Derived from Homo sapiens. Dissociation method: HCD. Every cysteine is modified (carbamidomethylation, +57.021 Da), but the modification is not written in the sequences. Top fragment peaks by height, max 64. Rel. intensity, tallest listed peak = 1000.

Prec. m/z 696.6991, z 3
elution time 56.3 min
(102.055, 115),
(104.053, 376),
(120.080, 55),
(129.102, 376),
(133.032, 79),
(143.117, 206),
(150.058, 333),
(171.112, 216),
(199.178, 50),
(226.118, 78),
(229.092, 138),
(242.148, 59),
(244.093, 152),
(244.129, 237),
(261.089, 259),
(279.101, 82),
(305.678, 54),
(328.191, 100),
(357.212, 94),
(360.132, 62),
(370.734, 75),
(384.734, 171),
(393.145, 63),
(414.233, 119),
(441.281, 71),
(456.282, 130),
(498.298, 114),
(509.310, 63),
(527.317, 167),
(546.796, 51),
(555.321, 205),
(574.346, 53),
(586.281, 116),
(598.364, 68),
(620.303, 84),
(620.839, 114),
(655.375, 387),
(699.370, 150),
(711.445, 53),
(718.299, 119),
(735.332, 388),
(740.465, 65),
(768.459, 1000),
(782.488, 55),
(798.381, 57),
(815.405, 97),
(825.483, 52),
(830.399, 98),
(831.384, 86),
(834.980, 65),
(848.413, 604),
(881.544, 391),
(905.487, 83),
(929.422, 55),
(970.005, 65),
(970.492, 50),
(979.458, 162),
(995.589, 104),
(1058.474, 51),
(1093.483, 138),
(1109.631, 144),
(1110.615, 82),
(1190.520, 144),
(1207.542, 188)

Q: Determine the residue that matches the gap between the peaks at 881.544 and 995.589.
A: Peak-to-peak difference 114.045; matches asparagine (N), residue mass 114.043.

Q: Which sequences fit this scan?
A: VADKIQLINNMLDKVNEM
Reliability: 0.99
Lower-ranked matches: n/a

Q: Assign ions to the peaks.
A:
m/z 102.055: imm(E)
m/z 104.053: imm(M)
m/z 143.117: a2
m/z 150.058: y1
m/z 171.112: b2
m/z 229.092: internal NN
m/z 242.148: internal IQ
m/z 244.093: internal NE
m/z 244.129: internal DK
m/z 261.089: y2-H2O
m/z 279.101: y2
m/z 328.191: b6++
m/z 357.212: internal DKI
m/z 360.132: internal NNM
m/z 384.734: b7++
m/z 393.145: y3
m/z 414.233: b4
m/z 441.281: b8++
m/z 456.282: internal LDKV
m/z 498.298: b9++
m/z 509.310: b5-H2O
m/z 527.317: b5
m/z 555.321: b10++
m/z 620.303: y5
m/z 620.839: b11++
m/z 655.375: b6
m/z 718.299: y6-NH3
m/z 735.332: y6
m/z 740.465: a7
m/z 768.459: b7
m/z 830.399: y7-H2O
m/z 831.384: y7-NH3
m/z 848.413: y7
m/z 881.544: b8
m/z 905.487: b16++
m/z 979.458: y8
m/z 995.589: b9
m/z 1109.631: b10
m/z 1190.520: y10-NH3
m/z 1207.542: y10

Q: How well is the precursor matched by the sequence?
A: theoretical_mz=696.6991; error=0.0 ppm.

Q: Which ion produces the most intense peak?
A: Assignment for m/z 768.459: b7, i.e. the first 7 residues (VADKIQL), charge 1+.

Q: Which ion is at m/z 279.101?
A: m/z 279.101: y2, the last 2 residues (EM), charge 1+.

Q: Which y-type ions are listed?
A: y1, y2, y3, y5, y6, y7, y8 and y10.